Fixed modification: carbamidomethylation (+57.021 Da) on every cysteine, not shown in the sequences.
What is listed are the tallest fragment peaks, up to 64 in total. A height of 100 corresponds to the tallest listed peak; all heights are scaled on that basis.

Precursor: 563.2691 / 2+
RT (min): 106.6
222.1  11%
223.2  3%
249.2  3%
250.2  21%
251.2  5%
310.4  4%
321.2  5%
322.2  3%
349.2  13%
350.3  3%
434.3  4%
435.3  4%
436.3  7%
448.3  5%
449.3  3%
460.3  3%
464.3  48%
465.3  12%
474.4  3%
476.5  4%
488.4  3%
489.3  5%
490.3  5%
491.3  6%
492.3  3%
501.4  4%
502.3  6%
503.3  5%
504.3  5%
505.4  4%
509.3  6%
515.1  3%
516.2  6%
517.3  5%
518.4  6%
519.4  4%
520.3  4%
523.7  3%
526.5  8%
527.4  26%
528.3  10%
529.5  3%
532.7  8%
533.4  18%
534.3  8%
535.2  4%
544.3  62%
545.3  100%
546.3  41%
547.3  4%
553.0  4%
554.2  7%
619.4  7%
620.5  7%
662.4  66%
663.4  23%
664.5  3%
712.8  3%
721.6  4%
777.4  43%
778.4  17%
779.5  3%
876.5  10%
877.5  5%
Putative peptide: SSSKHYSSSR
Certainty: 25%
Other candidates: none
Observed mass: 1124.524 Da
Fragment ions: y3+ = 349.2, y3+ isotope = 350.3, y4+ = 436.3, b5-H2O+ = 509.3, b5+ = 527.4, b5+ isotope = 528.3, b7+ = 777.4, b7+ isotope = 778.4

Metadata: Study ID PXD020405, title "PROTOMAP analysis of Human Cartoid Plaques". Sample: Homo sapiens. 100 µg protein extract separated on 10% SDS-PAGE; each lane cut into 22 bands, in-gel trypsin digestion; label-free LC-MS/MS on LTQ or LTQ Orbitrap Velos. Conditions of this sample: material: carotid atherosclerotic plaque tissue; clinical group: carotid atherosclerosis; method: SDS-PAGE in-gel tryptic digest, label-free LC-MS/MS; fraction: gel band 11. The enzyme used for digestion was trypsin. The fragmentation method was CID. Fragments were measured at unit resolution, so match them within 0.5 m/z.